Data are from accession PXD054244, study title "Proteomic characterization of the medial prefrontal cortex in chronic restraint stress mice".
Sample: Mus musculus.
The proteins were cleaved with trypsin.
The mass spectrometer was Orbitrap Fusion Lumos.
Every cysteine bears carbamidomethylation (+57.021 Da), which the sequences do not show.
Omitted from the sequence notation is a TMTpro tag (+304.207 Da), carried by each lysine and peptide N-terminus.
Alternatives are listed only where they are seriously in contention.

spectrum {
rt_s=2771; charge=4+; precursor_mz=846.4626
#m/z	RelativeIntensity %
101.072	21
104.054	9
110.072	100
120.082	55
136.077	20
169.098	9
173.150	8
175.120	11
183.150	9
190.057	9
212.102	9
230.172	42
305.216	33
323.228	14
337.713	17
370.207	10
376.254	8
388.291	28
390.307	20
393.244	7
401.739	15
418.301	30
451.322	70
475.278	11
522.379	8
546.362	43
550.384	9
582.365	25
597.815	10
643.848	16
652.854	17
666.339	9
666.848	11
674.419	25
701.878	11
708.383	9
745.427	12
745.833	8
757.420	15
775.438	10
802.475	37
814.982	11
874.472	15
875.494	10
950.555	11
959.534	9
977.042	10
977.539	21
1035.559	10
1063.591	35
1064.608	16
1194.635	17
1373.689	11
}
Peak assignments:
  451.322 y1 +K
  582.365 y2 +M
  745.427 y3 +Y
  874.472 y4 +E
  1373.689 y8
  977.042 y10++ +FK
  418.301 b1 +L
  546.362 b2 +Q
  674.419 b3 +Q
  802.475 b4 +Q
  1063.591 b6 +FN
  1194.635 b7 +M
  390.307 a1
  101.072 imm. Q
  104.054 imm. M
  110.072 imm. H
  120.082 imm. F
  136.077 imm. Y
  305.216 intact tag
  977.539 y10++ 13C
Match: LQQQFNMHVFKLEQEEYMK
Reliability: 99%
Chemical formula: C135[13C]21H243N31[15N]6O41S2
Mass error: +5.2 ppm
Matched intensity: 60%
Cleavages seen: 12 of 18
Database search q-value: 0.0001
Species: Mus musculus
Neutral mass: 3381.821 Da
Stretches of unproven order: F5-N6, H8-V9, F10-K11, L12-E15